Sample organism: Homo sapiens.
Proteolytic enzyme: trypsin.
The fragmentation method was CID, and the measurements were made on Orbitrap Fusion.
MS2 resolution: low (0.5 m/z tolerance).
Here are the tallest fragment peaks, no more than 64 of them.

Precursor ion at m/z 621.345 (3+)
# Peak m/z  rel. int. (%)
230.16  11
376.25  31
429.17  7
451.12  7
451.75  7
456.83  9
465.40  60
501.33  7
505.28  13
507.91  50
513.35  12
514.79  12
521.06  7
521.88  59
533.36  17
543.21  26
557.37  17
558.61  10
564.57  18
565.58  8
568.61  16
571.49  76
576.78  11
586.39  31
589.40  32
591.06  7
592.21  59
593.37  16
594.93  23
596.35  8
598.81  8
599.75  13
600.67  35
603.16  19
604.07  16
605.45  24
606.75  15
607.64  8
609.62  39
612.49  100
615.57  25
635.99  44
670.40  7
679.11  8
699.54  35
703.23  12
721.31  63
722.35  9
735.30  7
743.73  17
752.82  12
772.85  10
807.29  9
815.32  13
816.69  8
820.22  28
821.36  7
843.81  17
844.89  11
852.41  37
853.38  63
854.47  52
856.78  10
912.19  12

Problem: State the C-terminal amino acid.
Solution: Lysine, K.

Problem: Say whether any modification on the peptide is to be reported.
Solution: Yes, the peptide is modified: a TMT 6/10/11-plex tag on the N-terminus and a TMT 6/10/11-plex tag on K11.

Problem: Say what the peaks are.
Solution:
376.25 y1 +K[TMT6plex]
505.28 y2 +E
592.21 y3 +S
721.31 y4 +E
820.22 y5 +V
815.32 b4
465.40 b5++ +N
521.88 b6++ +I
571.49 b7++ +V
635.99 b8++ +E
743.73 b10++ +SE
703.23 y4-H2O
670.40 b9-H2O++
615.57 precursor-H2O+++
593.37 y3 isotope
722.35 y4 isotope
821.36 y5 isotope

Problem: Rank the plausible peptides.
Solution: [TMT6plex]-NREWNIVESEK[TMT6plex]
Confidence: very high

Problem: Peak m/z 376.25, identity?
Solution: m/z 376.25, ion y1, the last residue (K), charge 1+.

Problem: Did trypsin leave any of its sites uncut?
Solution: 1, C-terminal to R2.